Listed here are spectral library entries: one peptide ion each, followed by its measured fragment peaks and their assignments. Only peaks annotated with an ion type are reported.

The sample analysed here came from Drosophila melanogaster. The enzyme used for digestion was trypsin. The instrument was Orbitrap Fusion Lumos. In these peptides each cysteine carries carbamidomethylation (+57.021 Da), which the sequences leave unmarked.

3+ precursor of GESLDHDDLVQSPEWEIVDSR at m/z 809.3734
262.150	92	y2
341.216	36	int(LVQ)
377.181	47	y3
476.247	34	y4
589.329	59	y5
648.796	65	b12(2+)
718.368	141	y6
904.460	250	y7
982.421	91	b9
1016.940	52	b18-NH3(2+)
1081.467	232	b10
1130.543	999	y9
1209.560	82	b11
1217.589	361	y10
1296.571	200	b12
1345.620	66	y11
Chance of being right: 0.99

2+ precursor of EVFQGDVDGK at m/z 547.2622
120.080	328	Imm-F
129.102	27	y1-H2O
147.113	50	y1
201.123	451	a2
204.133	174	y2
211.105	74	b2-H2O
229.118	192	b2
272.125	57	int(GDV)
276.136	189	int(FQ)
319.162	161	y3
358.179	63	b3-H2O
418.224	129	y4
538.264	69	p-H2O(2+)
590.282	890	y6
701.316	306	y7-NH3
718.343	310	y7
848.381	258	y8-NH3
865.414	999	y8
Chance of being right: 0.99

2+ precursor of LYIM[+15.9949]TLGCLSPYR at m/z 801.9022
136.075	276	Imm-Y
249.159	322	a2
277.156	245	b2
435.241	182	y3
522.268	292	y4
852.403	999	y7
1066.541	602	y9
1213.576	402	y10
Chance of being right: 0.99

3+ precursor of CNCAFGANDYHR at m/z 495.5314
129.067	28	int(GA)
133.044	125	a1
136.077	149	Imm-Y
175.120	170	y1
204.082	91	int(CA-CO)
205.098	43	int(FG)
232.079	71	int(CA)
238.126	61	y3(2+)
258.056	61	b2-NH3
275.085	177	b2
312.183	142	y2
352.664	113	y5(2+)
408.187	63	y7-NH3(2+)
418.093	49	b3-NH3
435.119	113	b3
475.246	266	y3
481.717	68	y8-NH3(2+)
506.156	147	b4
590.278	189	y4
605.762	58	y10(2+)
704.320	542	y5
775.369	254	y6
814.373	79	y7-H2O
815.341	154	y7-NH3
832.377	999	y7
979.441	721	y8
1050.488	150	y9
Chance of being right: 0.99